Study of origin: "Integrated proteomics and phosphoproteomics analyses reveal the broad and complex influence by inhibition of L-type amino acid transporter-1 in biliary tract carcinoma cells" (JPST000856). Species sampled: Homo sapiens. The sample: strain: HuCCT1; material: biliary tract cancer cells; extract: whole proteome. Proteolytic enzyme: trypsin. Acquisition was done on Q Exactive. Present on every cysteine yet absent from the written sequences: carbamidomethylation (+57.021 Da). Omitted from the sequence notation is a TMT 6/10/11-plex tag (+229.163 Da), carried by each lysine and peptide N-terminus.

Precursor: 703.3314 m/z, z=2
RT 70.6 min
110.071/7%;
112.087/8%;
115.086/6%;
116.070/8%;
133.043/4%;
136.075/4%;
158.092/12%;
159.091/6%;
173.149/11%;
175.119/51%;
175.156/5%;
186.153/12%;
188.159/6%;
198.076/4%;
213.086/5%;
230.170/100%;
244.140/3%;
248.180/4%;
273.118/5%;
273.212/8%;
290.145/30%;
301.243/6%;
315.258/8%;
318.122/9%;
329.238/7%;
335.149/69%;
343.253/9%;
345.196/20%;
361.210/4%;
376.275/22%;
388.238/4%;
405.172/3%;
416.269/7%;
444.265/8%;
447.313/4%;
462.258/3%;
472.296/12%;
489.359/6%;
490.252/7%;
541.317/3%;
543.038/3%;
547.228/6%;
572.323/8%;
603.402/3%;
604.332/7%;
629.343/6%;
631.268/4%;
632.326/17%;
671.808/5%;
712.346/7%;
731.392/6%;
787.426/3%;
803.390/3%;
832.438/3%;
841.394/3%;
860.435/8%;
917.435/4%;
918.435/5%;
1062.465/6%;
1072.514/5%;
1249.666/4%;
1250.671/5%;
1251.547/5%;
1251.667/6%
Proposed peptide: DVQGWGEN(deam)DR
Confidence in the match: almost certain, 99%
Runners-up: none close
Modifications: deamidation on N8; Precursor error: +0.7 ppm; Share of listed intensity explained: 41%; Neutral mass: 1404.648 Da; Order not fixed by the main ion series: W5-E7
Ions assigned:
110.071/7% ?;
112.087/8% imm(R-17);
115.086/6% ?;
116.070/8% ?;
133.043/4% ?;
136.075/4% ?;
158.092/12% y1-17;
159.091/6% imm(W);
173.149/11% ?;
175.119/51% y1;
175.156/5% ?;
186.153/12% ?;
188.159/6% ?;
198.076/4% ?;
213.086/5% ?;
230.170/100% whole tag;
244.140/3% ?;
248.180/4% ?;
273.118/5% y2-17;
273.212/8% ?;
290.145/30% y2;
301.243/6% ?;
315.258/8% ?;
318.122/9% ?;
329.238/7% ?;
335.149/69% ?;
343.253/9% ?;
345.196/20% b1;
361.210/4% ?;
376.275/22% ?;
388.238/4% ?;
405.172/3% y3;
416.269/7% a2;
444.265/8% b2;
447.313/4% ?;
462.258/3% ?;
472.296/12% ?;
489.359/6% ?;
490.252/7% ?;
541.317/3% ?;
543.038/3% ?;
547.228/6% ?;
572.323/8% b3;
603.402/3% ?;
604.332/7% ?;
629.343/6% b4;
631.268/4% ?;
632.326/17% ?;
671.808/5% ?;
712.346/7% ?;
731.392/6% ?;
787.426/3% ?;
803.390/3% ?;
832.438/3% ?;
841.394/3% ?;
860.435/8% ?;
917.435/4% ?;
918.435/5% ?;
1062.465/6% ?;
1072.514/5% ?;
1249.666/4% ?;
1250.671/5% ?;
1251.547/5% ?;
1251.667/6% ?